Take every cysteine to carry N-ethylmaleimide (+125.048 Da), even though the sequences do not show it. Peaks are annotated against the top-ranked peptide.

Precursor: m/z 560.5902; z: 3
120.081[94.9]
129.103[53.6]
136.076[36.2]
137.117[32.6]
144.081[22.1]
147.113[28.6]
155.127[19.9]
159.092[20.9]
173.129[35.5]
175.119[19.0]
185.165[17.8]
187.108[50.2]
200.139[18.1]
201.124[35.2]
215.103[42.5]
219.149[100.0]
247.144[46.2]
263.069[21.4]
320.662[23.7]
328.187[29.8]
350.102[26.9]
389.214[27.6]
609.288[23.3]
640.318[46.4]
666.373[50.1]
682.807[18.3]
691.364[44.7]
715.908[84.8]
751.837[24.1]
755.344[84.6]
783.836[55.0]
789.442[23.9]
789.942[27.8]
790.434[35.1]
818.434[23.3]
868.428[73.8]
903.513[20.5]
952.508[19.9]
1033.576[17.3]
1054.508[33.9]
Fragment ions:
y1 +K: 147.11
y4 +GGQ: 389.21
y7 +GGH: 640.32
y7++: 320.66
y8 +D: 755.34
y9 +L: 868.43
y10 +W: 1054.51
y11++ +Y: 609.29
y12++ +M(ox): 682.81
y14++ +SD: 783.84
b2 +IS: 201.12
y1-H2O: 129.10
y14-CH4SO++: 751.84
a2: 173.13
internal SDM(ox): 350.10
imm(Y): 136.08
imm(W): 159.09
Candidate peptides:
* ISDM(ox)YWLDGGHGGQK (0.99)
PTMs: oxidation on M4
Chemical formula: C73H106N20O24S
Theoretical neutral mass: 1678.7410 Da
Intensity explained: 43%
Bonds covered: 10 of 14
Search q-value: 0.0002
Measured neutral mass: 1678.749 Da
Order taken from the database: G9-H11, G12-Q14

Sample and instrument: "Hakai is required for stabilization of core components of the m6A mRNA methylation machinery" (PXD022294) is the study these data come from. The analysed material came from Drosophila melanogaster. The protease here was trypsin. Instrument used: Q Exactive Plus. Fragmentation used: HCD.